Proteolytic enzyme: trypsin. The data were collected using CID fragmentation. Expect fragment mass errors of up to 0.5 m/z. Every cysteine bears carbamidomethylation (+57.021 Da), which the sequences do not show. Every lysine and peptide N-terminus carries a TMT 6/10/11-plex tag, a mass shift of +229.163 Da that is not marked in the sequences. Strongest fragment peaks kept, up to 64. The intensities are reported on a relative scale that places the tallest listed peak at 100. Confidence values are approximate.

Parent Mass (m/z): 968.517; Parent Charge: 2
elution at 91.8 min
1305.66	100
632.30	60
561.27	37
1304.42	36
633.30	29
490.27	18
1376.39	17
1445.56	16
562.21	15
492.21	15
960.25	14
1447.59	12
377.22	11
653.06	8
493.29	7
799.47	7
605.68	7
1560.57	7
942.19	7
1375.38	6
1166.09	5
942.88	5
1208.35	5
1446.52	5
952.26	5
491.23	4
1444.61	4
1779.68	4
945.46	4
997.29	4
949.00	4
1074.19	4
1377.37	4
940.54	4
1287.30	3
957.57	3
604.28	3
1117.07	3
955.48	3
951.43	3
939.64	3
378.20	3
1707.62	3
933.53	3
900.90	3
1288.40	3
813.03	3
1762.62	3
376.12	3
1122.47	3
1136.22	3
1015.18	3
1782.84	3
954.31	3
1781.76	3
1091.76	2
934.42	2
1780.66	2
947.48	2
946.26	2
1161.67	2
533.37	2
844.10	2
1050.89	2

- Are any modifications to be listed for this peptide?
  Negative.

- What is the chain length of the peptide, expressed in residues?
  It has 16 residues.

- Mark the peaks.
  b(1)	377.22
b(1) isotope	378.20
b(2)	490.27
b(2) isotope	491.23
y(4)	492.21
a(3)	533.37
b(3)	561.27
b(3) isotope	562.21
b(4)	632.30
b(4) isotope	633.30
y(12)^2+	653.06
b(7)	940.54
precursor-NH3^2+	960.25
b(8)	997.29
y(12)	1304.42
b(12)	1444.61

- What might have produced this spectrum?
  FLAAPPNGNFADAVFR [99%]

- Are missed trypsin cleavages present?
  No site was missed.

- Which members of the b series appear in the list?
  b1, b2, b3, b4, b7, b8 and b12.

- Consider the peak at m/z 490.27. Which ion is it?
  m/z 490.27, ion b(2), the first 2 residues (FL), charge 1+.